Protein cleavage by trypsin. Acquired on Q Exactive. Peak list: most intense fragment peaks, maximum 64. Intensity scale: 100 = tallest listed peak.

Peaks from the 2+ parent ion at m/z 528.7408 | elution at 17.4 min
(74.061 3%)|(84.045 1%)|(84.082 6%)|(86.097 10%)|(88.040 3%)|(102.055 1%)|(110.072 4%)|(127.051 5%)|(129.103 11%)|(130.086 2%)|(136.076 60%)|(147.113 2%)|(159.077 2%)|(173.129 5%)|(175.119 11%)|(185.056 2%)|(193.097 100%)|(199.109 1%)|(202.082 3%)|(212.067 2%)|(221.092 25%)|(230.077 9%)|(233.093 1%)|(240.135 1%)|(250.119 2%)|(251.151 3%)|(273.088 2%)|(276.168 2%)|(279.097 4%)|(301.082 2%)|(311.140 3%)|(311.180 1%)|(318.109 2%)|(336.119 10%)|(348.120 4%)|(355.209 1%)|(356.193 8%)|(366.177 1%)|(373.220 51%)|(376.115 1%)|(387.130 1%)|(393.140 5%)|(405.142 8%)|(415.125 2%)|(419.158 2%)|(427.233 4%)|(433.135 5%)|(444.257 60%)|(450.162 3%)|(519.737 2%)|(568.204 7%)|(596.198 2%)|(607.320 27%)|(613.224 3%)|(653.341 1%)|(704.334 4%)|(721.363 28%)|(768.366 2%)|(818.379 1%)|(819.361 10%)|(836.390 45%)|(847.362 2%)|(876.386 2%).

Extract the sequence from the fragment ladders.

The neutral mass calculated from the precursor m/z 528.7408 and charge 2+ is 1055.467 Da.

y series | from C-terminus | start H2O + H+ (19.018):
y1 175.119: +156.101 = R
y2 276.168: +101.049 = T
y3 373.220: +97.052 = P
y4 444.257: +71.037 = A
y5 607.320: +163.063 = Y
y6 721.363: +114.043 = N
y7 836.390: +115.027 = D
MH+ minus the last y ion: 220.08 = a gap (could be G + Y, in either order)

b fragments, read from the N-terminus, starting with one proton (1.007):
b2 221.092: +220.085 = a gap (could be G + Y, in either order)
b3 336.119: +115.027 = D
b4 450.162: +114.043 = N
b5 613.224: +163.062 = Y

From these steps alone: [220.085]DNYAPTR.

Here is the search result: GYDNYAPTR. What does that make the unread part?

The gap of 220.085 is GY, calculated 220.085.
Total: 1055.467 Da calculated, 1055.467 Da from the precursor.

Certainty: 0.99
Peak assignments: 74.061 Imm-T; 88.040 Imm-D; 136.076 Imm-Y; 175.119 y1; 193.097 a2; 199.109 internal-PT; 202.082 internal-DN-CO; 221.092 b2; 230.077 internal-DN; 276.168 y2; 279.097 internal-YD; 318.109 b3-H2O; 336.119 b3; 355.209 y3-H2O; 356.193 y3-NH3; 373.220 y3; 393.140 internal-YDN; 427.233 y4-NH3; 433.135 b4-NH3; 444.257 y4; 450.162 b4; 519.737 parent-H2O^2; 596.198 b5-NH3; 607.320 y5; 613.224 b5; 704.334 y6-NH3; 721.363 y6; 818.379 y7-H2O; 819.361 y7-NH3; 836.390 y7